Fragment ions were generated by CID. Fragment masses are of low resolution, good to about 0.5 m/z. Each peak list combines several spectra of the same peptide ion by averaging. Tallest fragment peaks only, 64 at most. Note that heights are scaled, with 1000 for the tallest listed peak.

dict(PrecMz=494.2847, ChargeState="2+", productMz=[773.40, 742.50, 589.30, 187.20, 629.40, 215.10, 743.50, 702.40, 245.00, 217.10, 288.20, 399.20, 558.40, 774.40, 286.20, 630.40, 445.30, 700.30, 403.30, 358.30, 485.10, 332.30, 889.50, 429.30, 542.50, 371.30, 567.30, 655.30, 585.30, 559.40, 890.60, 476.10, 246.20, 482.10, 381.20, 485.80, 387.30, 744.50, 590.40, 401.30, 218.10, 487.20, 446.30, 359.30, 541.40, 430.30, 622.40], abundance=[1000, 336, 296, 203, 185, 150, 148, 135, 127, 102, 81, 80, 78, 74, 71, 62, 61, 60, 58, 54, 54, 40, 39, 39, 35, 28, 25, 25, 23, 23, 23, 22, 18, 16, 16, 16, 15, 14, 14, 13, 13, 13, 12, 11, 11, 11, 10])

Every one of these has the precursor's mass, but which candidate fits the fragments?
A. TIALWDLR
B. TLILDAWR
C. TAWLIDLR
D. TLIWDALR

Candidate A: TIALWDLR.

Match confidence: 0.99
Peaks accounted for: 773.40 y6 | 589.30 y4 | 187.20 a2 | 215.10 b2 | 702.40 y5 | 288.20 y2 | 399.20 b4 | 774.40 y6 13C | 286.20 b3 | 700.30 b6 | 403.30 y3 | 371.30 a4 | 567.30 b5-H2O | 585.30 b5 | 381.20 b4-H2O | 590.40 y4 13C